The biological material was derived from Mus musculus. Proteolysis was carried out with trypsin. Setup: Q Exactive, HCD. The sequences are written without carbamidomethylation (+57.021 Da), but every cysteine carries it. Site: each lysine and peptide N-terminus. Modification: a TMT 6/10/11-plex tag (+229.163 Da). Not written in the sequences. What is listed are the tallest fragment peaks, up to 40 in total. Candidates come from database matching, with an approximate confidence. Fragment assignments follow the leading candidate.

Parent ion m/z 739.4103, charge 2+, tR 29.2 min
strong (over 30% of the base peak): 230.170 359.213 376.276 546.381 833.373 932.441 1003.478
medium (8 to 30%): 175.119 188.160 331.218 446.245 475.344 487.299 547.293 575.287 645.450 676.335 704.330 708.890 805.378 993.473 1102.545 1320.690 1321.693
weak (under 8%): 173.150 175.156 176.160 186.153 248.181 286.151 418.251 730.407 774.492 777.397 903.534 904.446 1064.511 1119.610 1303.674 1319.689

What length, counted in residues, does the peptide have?
9 residues.

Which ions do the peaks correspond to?
230.17 [tag ion], 331.22 [a_1], 359.21 [b_1], 376.28 [y_1], 418.25 [a_2], 446.25 [b_2], 475.34 [y_2], 546.38 [y_3], 547.29 [a_3], 575.29 [b_3], 645.45 [y_4], 676.34 [a_4], 704.33 [b_4], 730.41 [prec-H2O^2+], 774.49 [y_5], 805.38 [a_5], 833.37 [b_5], 903.53 [y_6], 904.45 [a_6], 932.44 [b_6], 1003.48 [b_7], 1102.55 [b_8], 1119.61 [y_8]

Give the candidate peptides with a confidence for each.
ESEEEVAVK
Confidence: 99%

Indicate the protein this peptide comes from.
Histidine-rich calcium-binding protein (Hrc, Q9WVE4), residues 420 to 428.

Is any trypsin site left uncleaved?
Zero.